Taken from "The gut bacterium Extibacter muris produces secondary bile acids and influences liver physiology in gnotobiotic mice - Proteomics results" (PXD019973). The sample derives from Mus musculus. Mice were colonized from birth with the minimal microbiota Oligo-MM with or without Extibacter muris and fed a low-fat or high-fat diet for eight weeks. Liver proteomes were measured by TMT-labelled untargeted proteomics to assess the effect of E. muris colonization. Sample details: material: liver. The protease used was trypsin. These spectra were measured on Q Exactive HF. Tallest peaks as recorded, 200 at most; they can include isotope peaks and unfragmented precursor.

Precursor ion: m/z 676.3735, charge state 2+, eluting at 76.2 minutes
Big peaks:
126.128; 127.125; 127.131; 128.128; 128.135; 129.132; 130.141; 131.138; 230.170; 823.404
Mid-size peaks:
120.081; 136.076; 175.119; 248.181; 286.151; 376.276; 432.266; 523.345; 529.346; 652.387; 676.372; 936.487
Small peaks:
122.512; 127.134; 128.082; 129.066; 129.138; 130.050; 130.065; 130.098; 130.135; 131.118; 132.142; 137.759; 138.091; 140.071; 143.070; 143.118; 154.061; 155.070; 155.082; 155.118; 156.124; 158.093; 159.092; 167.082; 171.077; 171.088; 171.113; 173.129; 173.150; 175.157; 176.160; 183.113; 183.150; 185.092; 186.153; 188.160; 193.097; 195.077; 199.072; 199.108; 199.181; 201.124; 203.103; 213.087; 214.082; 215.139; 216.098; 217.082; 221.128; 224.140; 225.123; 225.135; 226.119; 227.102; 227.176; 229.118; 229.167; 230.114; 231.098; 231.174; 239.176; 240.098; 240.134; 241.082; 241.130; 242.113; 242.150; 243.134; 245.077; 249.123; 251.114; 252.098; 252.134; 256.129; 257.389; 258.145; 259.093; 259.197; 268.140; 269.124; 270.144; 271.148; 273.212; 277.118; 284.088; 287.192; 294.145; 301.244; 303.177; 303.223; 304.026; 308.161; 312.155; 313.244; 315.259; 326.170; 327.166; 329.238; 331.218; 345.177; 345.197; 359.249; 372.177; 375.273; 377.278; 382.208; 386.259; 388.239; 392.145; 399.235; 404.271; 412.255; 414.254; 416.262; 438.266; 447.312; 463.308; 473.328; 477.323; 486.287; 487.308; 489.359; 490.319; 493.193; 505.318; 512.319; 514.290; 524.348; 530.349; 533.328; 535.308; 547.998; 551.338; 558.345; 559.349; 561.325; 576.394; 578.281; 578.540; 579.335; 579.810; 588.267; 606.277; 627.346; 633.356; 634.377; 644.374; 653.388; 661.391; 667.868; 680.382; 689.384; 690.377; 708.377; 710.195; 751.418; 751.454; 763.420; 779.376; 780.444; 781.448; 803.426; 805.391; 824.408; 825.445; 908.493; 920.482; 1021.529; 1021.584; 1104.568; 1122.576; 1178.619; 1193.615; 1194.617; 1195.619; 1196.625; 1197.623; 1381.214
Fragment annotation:
- immonium F, 120.081
- reporter, 126.128
- reporter, 127.125
- reporter, 127.131
- reporter, 127.134
- reporter, 128.128
- reporter, 128.135
- reporter, 129.132
- reporter, 129.138
- reporter, 130.135
- reporter, 130.141
- reporter, 131.138
- reporter 13C, 132.142
- y1-NH3, 158.093
- y1, 175.119
- whole tag, 230.170
- whole tag 13C, 231.174
- y2-NH3, 286.151
- y2, 303.177
- a1, 303.223
- b1, 331.218
- int FED, 392.145
- y3-NH3, 399.235
- a2, 404.271
- b2-H2O, 414.254
- y3, 416.262
- b2, 432.266
- int TFED, 493.193
- y4-NH3, 512.319
- y4, 529.346
- y4 13C, 530.349
- a3, 551.338
- b3-H2O, 561.325
- b3, 579.335
- y5-NH3, 627.346
- y5, 644.374
- precursor^2, 676.372
- a4, 680.382
- b4, 708.377
- b5-H2O, 805.391
- b5, 823.404
- b5 13C, 824.408
- a6, 908.493
- y7, 920.482
- b6, 936.487
- y8, 1021.529
Rank 1: [TMT6plex]-TTFEDLIQR (confident, 99%)
Chemical formula: C57[13C]4H99N14[15N]O19
Theoretical neutral mass: 1350.7346 Da
Mass error: -1.6 ppm
Explained intensity: 67%
Backbone bonds with an ion: 8 of 8
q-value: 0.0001
Order taken from the database: none